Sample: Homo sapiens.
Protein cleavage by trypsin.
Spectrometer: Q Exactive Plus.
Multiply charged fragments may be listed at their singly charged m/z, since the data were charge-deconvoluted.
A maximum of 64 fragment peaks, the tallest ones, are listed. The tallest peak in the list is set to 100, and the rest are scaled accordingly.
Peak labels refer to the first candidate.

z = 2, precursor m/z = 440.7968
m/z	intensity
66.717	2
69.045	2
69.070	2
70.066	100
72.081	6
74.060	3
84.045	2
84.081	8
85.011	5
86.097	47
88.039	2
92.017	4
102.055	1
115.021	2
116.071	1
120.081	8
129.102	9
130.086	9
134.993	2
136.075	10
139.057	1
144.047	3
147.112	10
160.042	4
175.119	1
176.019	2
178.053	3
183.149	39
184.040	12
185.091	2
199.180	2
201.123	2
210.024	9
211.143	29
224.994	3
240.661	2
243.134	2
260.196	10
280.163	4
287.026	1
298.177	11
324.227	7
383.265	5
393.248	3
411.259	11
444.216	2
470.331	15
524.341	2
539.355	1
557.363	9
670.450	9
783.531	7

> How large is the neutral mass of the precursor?
879.579 Da. Working: subtract the proton mass 1.00728 from the m/z, then multiply by 2.

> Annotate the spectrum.
- imm. P, 70.066
- imm. K-NH3, 84.081
- imm. L/I, 86.097
- y1-H2O, 129.102
- y1-NH3, 130.086
- y1, 147.112
- a2, 183.149
- internal SP, 185.091
- internal IS, 201.123
- b2, 211.143
- y2, 260.196
- internal ISP-H2O, 280.163
- internal ISP, 298.177
- b3, 324.227
- y7-H2O++, 383.265
- b4-H2O, 393.248
- b4, 411.259
- y4, 470.331
- y5-H2O, 539.355
- y5, 557.363
- y6, 670.450
- y7, 783.531

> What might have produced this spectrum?
PLISPLIK - 99%

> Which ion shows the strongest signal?
m/z 70.066 = imm. P; the immonium ion of proline.

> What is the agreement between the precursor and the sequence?
The theoretical value, m/z 440.7969, yields a relative error of -0.3 ppm.

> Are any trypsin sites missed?
Zero.

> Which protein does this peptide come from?
Fatty acid synthase (FASN, P49327), residues 828 to 835.